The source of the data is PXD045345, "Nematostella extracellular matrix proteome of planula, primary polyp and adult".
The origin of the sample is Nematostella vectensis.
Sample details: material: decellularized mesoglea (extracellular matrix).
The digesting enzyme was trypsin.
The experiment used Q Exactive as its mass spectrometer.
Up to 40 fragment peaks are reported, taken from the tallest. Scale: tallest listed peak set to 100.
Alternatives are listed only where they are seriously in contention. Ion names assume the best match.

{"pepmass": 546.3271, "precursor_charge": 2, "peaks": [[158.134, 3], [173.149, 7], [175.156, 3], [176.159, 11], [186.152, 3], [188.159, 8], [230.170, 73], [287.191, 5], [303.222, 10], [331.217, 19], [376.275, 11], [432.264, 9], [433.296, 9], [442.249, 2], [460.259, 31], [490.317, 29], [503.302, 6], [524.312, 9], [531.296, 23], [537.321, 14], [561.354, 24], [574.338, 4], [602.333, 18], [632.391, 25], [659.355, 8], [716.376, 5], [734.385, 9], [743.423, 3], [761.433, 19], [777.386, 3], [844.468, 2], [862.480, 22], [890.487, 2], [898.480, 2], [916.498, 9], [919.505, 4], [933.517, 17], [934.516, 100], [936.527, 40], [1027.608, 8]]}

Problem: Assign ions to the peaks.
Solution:
mz,ion
230.170,cleaved tag
303.222,a(1)
331.217,b(1)
376.275,y(1)
432.264,a(2)
433.296,y(2)
442.249,b(2)-H2O
460.259,b(2)
490.317,y(3)
503.302,a(3)
531.296,b(3)
537.321,prec-H2O 2+
561.354,y(4)
574.338,a(4)
602.333,b(4)
632.391,y(5)
659.355,b(5)
716.376,b(6)
743.423,y(6)-H2O
761.433,y(6)

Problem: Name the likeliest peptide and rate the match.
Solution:
1) [+229.1629]-TEAAGGK[+229.1629]: 99%

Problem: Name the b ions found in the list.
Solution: b1, b2, b3, b4, b5 and b6.

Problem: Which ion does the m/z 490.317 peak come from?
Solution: That's y(3) at m/z 490.317, in other words the last 3 residues (GGK), charge 1+.